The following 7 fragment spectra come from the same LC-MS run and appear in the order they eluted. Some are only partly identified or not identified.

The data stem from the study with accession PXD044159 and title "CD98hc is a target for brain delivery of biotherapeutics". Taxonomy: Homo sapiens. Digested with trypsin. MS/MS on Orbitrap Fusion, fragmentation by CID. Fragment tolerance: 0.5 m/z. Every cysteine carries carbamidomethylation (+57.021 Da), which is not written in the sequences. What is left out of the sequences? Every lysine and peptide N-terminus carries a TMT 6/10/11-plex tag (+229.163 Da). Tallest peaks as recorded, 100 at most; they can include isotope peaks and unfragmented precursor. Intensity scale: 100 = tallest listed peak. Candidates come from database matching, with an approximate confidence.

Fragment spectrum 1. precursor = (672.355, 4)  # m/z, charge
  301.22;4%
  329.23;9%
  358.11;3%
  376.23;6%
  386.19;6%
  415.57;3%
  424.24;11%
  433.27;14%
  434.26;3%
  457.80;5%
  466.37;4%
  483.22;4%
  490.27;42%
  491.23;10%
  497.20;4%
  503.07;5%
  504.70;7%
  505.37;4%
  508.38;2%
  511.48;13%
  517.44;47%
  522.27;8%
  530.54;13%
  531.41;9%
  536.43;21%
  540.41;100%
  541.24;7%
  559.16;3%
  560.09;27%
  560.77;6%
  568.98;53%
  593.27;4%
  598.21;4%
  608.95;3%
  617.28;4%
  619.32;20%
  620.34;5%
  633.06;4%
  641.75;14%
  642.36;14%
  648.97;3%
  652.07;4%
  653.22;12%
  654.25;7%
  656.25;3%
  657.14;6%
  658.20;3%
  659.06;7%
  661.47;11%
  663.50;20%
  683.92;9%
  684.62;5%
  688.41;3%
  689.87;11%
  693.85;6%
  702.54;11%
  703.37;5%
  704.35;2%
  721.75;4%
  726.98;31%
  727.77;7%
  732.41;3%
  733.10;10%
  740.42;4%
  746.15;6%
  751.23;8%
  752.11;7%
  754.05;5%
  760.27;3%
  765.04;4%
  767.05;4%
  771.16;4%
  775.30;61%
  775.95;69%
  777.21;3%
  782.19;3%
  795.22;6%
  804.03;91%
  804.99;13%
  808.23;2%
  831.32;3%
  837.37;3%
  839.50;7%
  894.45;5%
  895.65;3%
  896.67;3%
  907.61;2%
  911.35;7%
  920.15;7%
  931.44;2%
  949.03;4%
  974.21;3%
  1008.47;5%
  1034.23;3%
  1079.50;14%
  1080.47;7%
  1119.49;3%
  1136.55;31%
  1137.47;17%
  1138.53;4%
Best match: unidentified

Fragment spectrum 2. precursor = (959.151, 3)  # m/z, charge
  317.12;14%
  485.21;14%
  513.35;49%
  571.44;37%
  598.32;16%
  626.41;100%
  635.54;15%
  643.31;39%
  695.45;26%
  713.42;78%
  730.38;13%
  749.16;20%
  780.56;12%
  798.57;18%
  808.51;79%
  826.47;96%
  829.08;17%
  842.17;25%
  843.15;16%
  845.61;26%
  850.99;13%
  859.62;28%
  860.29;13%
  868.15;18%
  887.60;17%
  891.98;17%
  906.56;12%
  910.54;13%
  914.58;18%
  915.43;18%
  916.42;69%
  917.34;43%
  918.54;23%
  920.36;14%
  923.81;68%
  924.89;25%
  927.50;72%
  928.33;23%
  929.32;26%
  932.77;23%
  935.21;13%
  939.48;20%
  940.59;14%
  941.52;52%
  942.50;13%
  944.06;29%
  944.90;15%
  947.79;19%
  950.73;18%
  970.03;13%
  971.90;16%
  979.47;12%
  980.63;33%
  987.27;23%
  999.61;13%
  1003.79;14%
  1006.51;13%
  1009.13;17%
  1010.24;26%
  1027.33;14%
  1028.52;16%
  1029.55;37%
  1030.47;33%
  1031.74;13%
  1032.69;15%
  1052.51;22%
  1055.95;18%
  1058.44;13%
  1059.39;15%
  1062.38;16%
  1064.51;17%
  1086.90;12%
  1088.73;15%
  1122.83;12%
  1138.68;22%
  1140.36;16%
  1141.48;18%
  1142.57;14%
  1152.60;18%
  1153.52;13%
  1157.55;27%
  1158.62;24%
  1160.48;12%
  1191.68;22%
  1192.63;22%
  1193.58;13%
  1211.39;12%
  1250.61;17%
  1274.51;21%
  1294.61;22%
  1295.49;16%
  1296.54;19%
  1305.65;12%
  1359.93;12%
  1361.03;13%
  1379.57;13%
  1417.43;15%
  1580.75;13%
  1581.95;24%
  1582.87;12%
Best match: VLESTPNN[+0.9840]GYLYHQIGCCYK 0.55; else VLESTPN[+0.9840]NGYLYHQIGCCYK 0.20; else VLESTPNNGYLYHQIGCCYK selected as M+1 0.10; else something else 0.15
Peak assignments (top candidate):
* 571.44 = b3
* 850.99 = b13-H2O 2+
* 916.42 = y5
* 917.34 = y5 isotope
* 923.81 = b14 2+
* 980.63 = b15 2+
* 1009.13 = b16 2+
* 1029.55 = y6
* 1157.55 = y7
* 1158.62 = y7 isotope
* 1250.61 = b19 2+
* 1294.61 = y8
* 1295.49 = y8 isotope
* 1305.65 = b10

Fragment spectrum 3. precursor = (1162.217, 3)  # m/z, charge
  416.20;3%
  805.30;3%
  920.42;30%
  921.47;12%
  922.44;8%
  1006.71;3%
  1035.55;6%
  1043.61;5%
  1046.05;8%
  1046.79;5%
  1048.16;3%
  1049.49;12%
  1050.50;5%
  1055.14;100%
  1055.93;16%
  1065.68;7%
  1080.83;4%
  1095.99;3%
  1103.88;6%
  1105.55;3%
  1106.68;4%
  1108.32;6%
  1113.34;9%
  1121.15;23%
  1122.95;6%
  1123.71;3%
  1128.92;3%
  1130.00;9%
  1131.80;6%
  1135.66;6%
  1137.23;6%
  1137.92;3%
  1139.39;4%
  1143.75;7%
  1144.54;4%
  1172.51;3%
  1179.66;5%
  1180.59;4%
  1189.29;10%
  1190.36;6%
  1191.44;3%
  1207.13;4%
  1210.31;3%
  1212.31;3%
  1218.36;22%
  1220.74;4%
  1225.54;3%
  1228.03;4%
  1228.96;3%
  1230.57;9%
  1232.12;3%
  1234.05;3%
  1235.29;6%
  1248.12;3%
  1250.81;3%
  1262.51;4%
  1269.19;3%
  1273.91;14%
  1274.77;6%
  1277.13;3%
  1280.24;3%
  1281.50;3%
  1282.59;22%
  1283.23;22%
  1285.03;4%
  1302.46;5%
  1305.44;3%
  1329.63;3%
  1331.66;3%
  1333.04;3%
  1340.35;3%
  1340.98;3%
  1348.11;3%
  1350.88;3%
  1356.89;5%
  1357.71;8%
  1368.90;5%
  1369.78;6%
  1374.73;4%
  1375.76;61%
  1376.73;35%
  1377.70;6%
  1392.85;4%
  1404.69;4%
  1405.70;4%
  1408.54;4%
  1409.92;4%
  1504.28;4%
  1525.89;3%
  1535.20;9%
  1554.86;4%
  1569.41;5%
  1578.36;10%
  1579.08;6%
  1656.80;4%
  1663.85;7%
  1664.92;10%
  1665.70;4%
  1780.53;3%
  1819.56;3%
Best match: VSPYEDEPCRPCNCDPVGSLSSVCIK selected as M+1 0.75; else VSPYEDEPCRPCN[+0.9840]CDPVGSLSSVCIK 0.10
Peak assignments (top candidate):
* 416.20 = b2
* 805.30 = b5
* 920.42 = b6
* 921.47 = b6 isotope
* 1035.55 = y7
* 1049.49 = b7
* 1050.50 = b7 isotope
* 1055.14 = b15 2+
* 1179.66 = y9
* 1180.59 = y9 isotope
* 1218.36 = y19 2+
* 1273.91 = y20-H2O 2+ or y20-NH3 2+
* 1281.50 = b20 2+
* 1282.59 = y20 2+
* 1357.71 = y11-H2O
* 1375.76 = y11
* 1376.73 = y11 isotope
* 1404.69 = y22 2+
* 1554.86 = b25 2+
* 1578.36 = y25 2+

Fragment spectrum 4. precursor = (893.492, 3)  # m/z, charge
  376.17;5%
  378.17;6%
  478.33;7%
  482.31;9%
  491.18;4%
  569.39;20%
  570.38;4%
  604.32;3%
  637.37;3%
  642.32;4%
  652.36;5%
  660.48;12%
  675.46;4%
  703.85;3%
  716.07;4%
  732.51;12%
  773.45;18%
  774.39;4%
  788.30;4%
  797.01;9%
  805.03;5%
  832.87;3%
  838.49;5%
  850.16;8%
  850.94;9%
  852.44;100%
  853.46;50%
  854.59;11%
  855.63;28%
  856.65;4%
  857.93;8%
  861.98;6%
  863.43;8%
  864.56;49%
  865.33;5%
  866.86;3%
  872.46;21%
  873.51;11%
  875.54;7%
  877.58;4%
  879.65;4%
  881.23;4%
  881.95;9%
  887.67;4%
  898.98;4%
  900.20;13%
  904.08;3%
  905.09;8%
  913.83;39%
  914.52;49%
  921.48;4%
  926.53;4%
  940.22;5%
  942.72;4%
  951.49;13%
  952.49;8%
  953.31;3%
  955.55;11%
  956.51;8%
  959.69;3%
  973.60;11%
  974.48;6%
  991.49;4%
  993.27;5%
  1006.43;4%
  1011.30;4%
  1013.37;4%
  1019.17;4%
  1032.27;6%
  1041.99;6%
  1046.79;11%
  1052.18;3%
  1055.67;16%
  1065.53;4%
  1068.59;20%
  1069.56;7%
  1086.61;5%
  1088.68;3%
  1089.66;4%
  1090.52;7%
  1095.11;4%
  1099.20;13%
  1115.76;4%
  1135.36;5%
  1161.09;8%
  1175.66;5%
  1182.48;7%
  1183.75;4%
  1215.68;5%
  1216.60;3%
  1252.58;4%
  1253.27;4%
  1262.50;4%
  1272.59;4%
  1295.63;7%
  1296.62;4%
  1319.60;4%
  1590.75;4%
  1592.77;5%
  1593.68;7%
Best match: ETSLIVTIQ[+0.9840]GSGSSHVPSVSPPIR 0.99
Formula: C114[13C]4H197N30[15N]O39
Peak assignments:
* 482.31 = y4
* 569.39 = y5
* 570.38 = y5 isotope
* 642.32 = b4-H2O
* 660.48 = y13 2+ or b4
* 703.85 = y14 2+
* 732.51 = y15 2+
* 773.45 = b5
* 774.39 = b5 isotope
* 797.01 = y16 2+
* 852.44 = y8
* 855.63 = b15-H2O 2+
* 864.56 = b15 2+
* 872.46 = b6
* 873.51 = b6 isotope
* 904.08 = y18 2+
* 913.83 = b16 2+
* 951.49 = y9
* 952.49 = y9 isotope
* 955.55 = b7-H2O
* 956.51 = b7-H2O isotope
* 973.60 = b7
* 974.48 = b7 isotope
* 1046.79 = b19-H2O 2+
* 1055.67 = b19 2+
* 1068.59 = b8-H2O
* 1069.56 = b8-H2O isotope
* 1086.61 = b8
* 1088.68 = y10
* 1099.20 = b20 2+
* 1175.66 = y11
* 1215.68 = b9
* 1216.60 = b9 isotope
* 1272.59 = b10
* 1319.60 = y13
* 1590.75 = b14
* 1592.77 = y16

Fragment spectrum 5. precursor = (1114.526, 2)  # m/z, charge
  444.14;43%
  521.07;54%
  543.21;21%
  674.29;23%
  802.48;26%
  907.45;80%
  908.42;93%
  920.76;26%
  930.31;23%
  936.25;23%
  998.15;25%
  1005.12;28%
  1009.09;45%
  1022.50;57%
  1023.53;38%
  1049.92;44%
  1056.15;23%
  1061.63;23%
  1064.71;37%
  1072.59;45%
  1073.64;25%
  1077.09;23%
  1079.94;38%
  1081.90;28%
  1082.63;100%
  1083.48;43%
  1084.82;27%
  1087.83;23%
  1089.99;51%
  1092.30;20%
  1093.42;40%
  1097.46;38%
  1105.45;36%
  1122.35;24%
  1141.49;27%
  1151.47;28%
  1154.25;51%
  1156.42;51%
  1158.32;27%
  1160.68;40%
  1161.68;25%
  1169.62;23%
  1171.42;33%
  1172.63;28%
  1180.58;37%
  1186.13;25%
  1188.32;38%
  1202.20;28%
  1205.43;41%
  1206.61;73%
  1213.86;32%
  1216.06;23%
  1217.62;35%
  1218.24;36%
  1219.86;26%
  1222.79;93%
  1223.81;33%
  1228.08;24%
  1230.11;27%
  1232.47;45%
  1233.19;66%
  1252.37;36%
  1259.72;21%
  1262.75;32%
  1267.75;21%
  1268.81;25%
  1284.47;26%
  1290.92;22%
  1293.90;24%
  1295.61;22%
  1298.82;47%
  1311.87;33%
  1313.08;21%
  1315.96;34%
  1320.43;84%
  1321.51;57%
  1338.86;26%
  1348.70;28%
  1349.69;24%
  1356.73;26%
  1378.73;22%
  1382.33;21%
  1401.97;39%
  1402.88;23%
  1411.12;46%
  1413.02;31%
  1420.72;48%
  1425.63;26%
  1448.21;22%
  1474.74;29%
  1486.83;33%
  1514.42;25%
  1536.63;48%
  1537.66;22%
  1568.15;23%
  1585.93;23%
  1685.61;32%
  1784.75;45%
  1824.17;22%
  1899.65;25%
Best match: no reliable match

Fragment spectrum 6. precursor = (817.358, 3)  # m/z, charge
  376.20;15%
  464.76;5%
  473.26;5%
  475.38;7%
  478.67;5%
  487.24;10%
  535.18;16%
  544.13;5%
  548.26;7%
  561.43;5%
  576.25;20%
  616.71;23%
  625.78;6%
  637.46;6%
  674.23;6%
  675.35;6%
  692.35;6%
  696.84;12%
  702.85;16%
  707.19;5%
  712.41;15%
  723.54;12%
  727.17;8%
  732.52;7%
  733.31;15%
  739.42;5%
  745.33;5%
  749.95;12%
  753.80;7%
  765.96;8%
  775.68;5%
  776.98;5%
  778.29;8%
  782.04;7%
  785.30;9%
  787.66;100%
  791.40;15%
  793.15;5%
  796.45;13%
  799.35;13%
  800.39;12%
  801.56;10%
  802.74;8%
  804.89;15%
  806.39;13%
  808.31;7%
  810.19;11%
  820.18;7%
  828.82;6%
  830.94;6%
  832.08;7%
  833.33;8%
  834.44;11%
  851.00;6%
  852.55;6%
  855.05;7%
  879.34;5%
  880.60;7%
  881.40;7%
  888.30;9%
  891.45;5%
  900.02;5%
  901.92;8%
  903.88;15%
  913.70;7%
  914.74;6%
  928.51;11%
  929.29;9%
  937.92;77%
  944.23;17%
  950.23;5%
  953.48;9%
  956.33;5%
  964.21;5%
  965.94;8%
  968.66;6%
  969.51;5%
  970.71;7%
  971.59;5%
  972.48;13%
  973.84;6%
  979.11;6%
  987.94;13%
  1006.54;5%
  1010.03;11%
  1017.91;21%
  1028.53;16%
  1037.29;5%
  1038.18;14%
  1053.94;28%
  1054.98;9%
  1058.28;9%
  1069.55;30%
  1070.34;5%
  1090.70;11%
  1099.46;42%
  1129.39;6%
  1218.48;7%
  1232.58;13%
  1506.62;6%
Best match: FSTM[+15.9949]PFLYCNPGDVCYYA 0.85; else something else 0.15
Formula: C109[13C]4H157N22[15N]O32S3
Peptide ends: one end was not made by the enzyme
Peak assignments:
* 576.25 = y4
* 675.35 = y5
* 696.84 = b9 2+
* 712.41 = b4
* 753.80 = b10 2+
* 791.40 = b5-H2O
* 830.94 = b12 2+
* 888.30 = b13 2+
* 928.51 = a6
* 937.92 = b14 2+
* 944.23 = y8
* 1017.91 = b15 2+
* 1058.28 = y9
* 1069.55 = b7
* 1090.70 = b16-H2O 2+
* 1099.46 = b16 2+
* 1218.48 = y10
* 1232.58 = b8
* 1506.62 = b10

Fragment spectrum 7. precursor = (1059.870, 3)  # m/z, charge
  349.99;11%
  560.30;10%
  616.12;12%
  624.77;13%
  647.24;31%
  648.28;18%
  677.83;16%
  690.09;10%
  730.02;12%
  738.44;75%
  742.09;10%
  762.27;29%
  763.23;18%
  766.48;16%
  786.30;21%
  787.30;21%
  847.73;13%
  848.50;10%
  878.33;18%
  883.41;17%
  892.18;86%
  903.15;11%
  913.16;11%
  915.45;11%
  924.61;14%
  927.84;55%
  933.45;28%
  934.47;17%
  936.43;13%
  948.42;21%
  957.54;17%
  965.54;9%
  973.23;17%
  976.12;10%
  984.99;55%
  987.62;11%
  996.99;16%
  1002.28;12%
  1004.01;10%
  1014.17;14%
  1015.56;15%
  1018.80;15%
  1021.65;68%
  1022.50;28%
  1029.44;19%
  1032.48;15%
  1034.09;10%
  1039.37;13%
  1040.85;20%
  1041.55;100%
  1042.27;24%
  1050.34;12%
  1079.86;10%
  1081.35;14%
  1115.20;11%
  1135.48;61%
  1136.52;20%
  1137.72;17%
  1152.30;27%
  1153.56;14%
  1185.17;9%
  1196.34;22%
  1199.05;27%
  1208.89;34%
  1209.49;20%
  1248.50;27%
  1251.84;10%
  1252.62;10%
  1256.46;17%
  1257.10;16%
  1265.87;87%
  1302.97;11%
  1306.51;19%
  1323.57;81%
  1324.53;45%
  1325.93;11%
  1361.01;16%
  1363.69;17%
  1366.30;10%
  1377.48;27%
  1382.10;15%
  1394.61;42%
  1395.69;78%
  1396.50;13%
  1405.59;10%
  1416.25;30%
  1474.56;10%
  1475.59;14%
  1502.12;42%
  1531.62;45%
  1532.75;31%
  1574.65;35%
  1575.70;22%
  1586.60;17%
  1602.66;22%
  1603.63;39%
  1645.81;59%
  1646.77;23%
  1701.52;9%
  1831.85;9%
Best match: VEQAEFSDLNLVAHANGGFSVDMEVLR selected as M+1 0.80; else VEQAEFSDLNLVAHAN[+0.9840]GGFSVDMEVLR 0.05
Peak assignments (top candidate):
* 647.24 = y5
* 738.44 = b11 2+
* 762.27 = y6
* 763.23 = y6 isotope
* 766.48 = y14 2+
* 786.30 = b5
* 892.18 = b14 2+
* 915.45 = b6-H2O
* 927.84 = b15 2+
* 933.45 = b6
* 934.47 = b6 isotope
* 948.42 = y8
* 984.99 = b16 2+
* 1004.01 = b17-H2O 2+
* 1021.65 = y19 2+
* 1032.48 = b18-H2O 2+
* 1041.55 = b18 2+
* 1115.20 = b19 2+
* 1135.48 = b8
* 1136.52 = b8 isotope
* 1196.34 = y22 2+
* 1199.05 = b21-H2O 2+
* 1209.49 = y11
* 1248.50 = b9
* 1265.87 = b22 2+
* 1306.51 = y12-NH3
* 1323.57 = y12
* 1324.53 = y12 isotope
* 1394.61 = y13
* 1395.69 = b24 2+
* 1502.12 = b26 2+
* 1531.62 = y14
* 1532.75 = y14 isotope
* 1574.65 = b12
* 1575.70 = b12 isotope
* 1602.66 = y15
* 1645.81 = b13
* 1646.77 = b13 isotope